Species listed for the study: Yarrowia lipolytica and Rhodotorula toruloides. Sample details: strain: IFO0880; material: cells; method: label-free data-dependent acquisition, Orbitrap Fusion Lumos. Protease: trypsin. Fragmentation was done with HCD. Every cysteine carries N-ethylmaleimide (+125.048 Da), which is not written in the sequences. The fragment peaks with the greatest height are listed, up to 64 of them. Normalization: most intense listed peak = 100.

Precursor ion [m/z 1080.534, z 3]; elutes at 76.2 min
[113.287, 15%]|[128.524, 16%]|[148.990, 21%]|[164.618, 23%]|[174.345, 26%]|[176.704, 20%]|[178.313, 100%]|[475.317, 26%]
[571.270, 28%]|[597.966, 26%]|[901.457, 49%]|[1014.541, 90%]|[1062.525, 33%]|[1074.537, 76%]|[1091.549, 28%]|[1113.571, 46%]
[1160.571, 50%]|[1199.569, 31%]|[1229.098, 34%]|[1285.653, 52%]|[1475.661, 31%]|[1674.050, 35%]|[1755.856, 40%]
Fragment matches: 901.457 y7, 1014.541 y8 +L, 1160.571 y20^2+, 1229.098 y21^2+ +H, 1285.653 y22^2+ +L, 571.270 b5, 1755.856 b16, 1074.537 precursor-18^3+
Peptide call: ELQEAVLHAQETSTAFNEQVLAEHEIFR (prob. 90%)
Matched intensity: 47%
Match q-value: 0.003
Observed mass: 3238.580 Da
Residues whose order the peaks leave open: E1-A5, A9-F16, N17-V20, A22-R28